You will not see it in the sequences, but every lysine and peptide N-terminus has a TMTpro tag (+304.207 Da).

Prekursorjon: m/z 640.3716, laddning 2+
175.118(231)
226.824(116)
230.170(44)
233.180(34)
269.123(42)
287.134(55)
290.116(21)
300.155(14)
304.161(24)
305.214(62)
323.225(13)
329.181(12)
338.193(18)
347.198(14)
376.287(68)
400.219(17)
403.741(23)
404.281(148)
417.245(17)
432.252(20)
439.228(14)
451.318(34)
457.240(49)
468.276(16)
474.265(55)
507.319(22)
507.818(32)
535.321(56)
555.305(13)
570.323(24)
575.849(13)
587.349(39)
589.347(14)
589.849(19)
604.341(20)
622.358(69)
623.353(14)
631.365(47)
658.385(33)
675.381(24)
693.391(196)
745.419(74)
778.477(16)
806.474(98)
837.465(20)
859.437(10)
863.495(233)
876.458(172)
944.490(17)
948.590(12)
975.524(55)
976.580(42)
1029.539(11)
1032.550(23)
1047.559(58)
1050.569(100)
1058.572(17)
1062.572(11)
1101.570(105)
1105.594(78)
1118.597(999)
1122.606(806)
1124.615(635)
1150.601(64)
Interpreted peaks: 175.12 = y1 +R, 304.16 = y2 +E, 417.25 = y3 +L, 474.27 = y4 +G, 587.35 = y5 +L, 658.39 = y6 +A, 745.42 = y7 +S, 876.46 = y8 +M, 404.28 = b1 +V, 535.32 = b2 +M, 622.36 = b3 +S, 693.39 = b4 +A, 806.47 = b5 +L, 863.50 = b6 +G, 976.58 = b7 +L, 287.13 = y2-NH3, 400.22 = y3-NH3, 457.24 = y4-NH3, 570.32 = y5-NH3, 859.44 = y8-NH3, 604.34 = b3-H2O, 675.38 = b4-H2O, 376.29 = a1, 778.48 = a5, 948.59 = a7, 631.37 = p-H2O++, 290.12 = internal MSA, 300.16 = internal GLE, 329.18 = internal SALG, 305.21 = intact tag
Ranking:
* VMSALGLER 99%
Molecular formula: C49[13C]7H99N13[15N]2O16S; Theoretical neutral mass: 1278.7290 Da; Precursor error: -0.3 ppm; Intensity explained: 36%; Backbone bonds with an ion: 8 of 8; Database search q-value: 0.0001; Protein match: LPS biosynthesis protein WbpG (wbpG, Q6MME4); Residues: 382-390; Measured neutral mass: 1278.729 Da; Order not fixed by the main ion series: none

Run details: The sample is from Bdellovibrio bacteriovorus HD100. The sample: strain: HD100 and K-12 MG1655; material: cell pellet; genotype: wild type; medium: Ca/HEPES buffer. The digestion used trypsin. The instrument was Orbitrap Fusion Lumos.